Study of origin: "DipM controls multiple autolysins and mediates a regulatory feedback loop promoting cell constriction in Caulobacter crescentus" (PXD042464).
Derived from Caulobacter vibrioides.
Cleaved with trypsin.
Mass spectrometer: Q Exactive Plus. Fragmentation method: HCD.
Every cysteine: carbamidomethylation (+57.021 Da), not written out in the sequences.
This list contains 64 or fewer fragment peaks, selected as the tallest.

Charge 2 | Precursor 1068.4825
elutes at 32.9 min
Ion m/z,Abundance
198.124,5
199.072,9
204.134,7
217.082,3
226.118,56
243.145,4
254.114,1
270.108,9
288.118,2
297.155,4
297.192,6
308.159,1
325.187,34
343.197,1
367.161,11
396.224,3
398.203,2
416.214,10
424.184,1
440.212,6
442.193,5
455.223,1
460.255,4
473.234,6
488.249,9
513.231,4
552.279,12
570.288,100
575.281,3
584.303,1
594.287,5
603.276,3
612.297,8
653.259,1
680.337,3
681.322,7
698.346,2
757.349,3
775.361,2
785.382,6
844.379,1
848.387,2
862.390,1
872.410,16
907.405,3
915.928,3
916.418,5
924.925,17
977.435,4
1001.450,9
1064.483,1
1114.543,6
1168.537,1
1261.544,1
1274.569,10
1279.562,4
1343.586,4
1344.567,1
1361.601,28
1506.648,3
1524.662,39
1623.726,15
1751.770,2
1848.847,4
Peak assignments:
- y2, 204.134
- y4, 416.214
- y5, 473.234
- y6, 570.288
- y7, 698.346
- y8, 785.382
- y9, 872.410
- y10, 1001.450
- y11, 1114.543
- y12, 1274.569
- y13, 1361.601
- y14, 1524.662
- y15, 1623.726
- y17, 1848.847
- y17++, 924.925
- b2, 217.082
- b3, 288.118
- b5, 513.231
- b6, 612.297
- b7, 775.361
- b8, 862.390
- y4-H2O, 398.203
- y5-H2O, 455.223
- y6-H2O, 552.279
- y7-H2O, 680.337
- y7-NH3, 681.322
- y13-H2O, 1343.586
- y13-NH3, 1344.567
- y14-H2O, 1506.648
- y17-H2O++, 915.928
- y17-NH3++, 916.418
- b2-H2O, 199.072
- b3-H2O, 270.108
- b4-H2O, 367.161
- b6-H2O, 594.287
- b7-H2O, 757.349
- b8-H2O, 844.379
- a6, 584.303
- internal PQ-CO, 198.124
- internal PQ, 226.118
- internal APQ, 297.155
- internal PQV, 325.187
- internal APQV, 396.224
- internal PGPDG, 424.184
- internal PQVY, 488.249
- internal PQVYS, 575.281
Top hit: DTAPQVYSCLESSQPGPDGK
Confidence in the match: confident, 99%
Other possibilities: none close
PTMs: only the fixed ones
Elemental formula: C89H138N24O35S
Explained intensity: 90%
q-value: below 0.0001
Precursor neutral mass: 2134.950 Da
Order not shown by the fragments: D1-T2, P4-Q5, P17-D18, G19-K20